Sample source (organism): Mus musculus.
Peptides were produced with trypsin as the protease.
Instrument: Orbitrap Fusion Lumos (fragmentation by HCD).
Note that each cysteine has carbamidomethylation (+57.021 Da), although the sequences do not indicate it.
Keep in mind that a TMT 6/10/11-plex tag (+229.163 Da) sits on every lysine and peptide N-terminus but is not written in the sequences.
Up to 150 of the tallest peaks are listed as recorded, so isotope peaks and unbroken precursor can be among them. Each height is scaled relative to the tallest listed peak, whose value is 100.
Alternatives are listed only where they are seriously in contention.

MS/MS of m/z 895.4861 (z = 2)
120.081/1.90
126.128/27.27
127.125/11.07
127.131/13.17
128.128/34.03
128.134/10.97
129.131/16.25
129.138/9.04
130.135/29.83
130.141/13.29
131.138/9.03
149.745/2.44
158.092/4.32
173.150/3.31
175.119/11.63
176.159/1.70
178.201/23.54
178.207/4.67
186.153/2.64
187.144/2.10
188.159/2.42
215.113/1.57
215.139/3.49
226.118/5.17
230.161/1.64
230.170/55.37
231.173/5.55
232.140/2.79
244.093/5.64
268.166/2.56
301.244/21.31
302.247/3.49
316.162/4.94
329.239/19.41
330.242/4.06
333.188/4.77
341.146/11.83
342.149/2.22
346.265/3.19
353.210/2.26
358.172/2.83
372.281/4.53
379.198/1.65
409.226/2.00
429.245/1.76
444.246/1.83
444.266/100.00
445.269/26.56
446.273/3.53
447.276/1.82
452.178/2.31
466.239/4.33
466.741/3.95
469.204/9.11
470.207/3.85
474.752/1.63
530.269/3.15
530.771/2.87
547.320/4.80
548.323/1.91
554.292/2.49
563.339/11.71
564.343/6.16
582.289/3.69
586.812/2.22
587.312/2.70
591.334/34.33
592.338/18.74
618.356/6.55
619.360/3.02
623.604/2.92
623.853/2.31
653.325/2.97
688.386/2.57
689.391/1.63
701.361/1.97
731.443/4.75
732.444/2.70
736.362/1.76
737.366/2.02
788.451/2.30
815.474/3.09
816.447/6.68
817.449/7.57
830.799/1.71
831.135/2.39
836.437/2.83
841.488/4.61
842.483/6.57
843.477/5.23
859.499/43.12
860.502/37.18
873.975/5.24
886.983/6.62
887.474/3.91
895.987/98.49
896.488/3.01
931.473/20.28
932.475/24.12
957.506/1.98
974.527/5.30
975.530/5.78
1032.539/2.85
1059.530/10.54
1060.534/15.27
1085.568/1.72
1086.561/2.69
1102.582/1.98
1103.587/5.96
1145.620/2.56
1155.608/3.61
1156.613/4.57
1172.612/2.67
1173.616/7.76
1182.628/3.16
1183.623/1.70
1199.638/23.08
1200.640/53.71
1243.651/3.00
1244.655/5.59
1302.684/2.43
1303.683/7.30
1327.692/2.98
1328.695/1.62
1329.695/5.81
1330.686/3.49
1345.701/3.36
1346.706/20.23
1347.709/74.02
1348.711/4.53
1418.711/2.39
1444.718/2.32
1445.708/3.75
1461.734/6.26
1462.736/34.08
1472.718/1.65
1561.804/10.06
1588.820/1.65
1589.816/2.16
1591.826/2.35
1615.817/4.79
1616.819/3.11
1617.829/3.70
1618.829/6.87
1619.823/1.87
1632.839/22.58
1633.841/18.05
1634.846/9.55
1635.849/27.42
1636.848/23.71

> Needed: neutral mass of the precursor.
Mass (neutral) 1788.958 Da, computed as (m/z − 1.00728) × 2.

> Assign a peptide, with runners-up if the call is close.
1) VDFPQDQLATLTGR	very high, 99%

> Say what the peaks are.
immonium F (120.081), reporter (126.128), reporter (127.125), reporter (127.131), reporter (128.128), reporter (128.134), reporter (129.131), reporter (129.138), reporter (130.135), reporter (130.141), reporter (131.138), y1-NH3 (158.092), y1 (175.119), internal-TL-CO (187.144), y2-NH3 (215.113), internal-TL (215.139), internal-PQ (226.118), intact tag (230.170), intact tag isotope (231.173), y2 (232.140), internal-QD (244.093), a1 (301.244), a1 isotope (302.247), y3-NH3 (316.162), b1 (329.239), b1 isotope (330.242), y3 (333.188), internal-PQD (341.146), internal-PQD isotope (342.149), y4-NH3 (429.245), b2 (444.266), b2 isotope (445.269), b2 2nd isotope (446.273), b2 3rd isotope (447.276), internal-PQDQ (469.204), internal-PQDQ isotope (470.207), y5 (547.320), y5 isotope (548.323), a3 (563.339), a3 isotope (564.343), internal-PQDQL (582.289), b3 (591.334), b3 isotope (592.338), y6 (618.356), y6 isotope (619.360), internal-PQDQLA (653.325), b4 (688.386), b4 isotope (689.391), y7 (731.443), y7 isotope (732.444), a5 (788.451), b5 (816.447), y8-H2O (841.488), y8 (859.499), y8 isotope (860.502), b6 (931.473), y9-NH3 (957.506), y9 (974.527), y9 isotope (975.530), b7 (1059.530), y10-NH3 (1085.568), y10 (1102.582), b8 (1172.612), y11 (1199.638), b9 (1243.651), y12 (1346.706), y13-NH3 (1444.718), y13-NH3 isotope (1445.708), y13 (1461.734)

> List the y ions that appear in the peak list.
y1, y2, y3, y5, y6, y7, y8, y9, y10, y11, y12 and y13.

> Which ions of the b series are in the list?
b1, b2, b3, b4, b5, b6, b7, b8 and b9.

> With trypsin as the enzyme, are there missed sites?
Missed sites: 0.

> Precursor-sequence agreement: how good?
The expected m/z is 895.4859, making the error +0.2 ppm.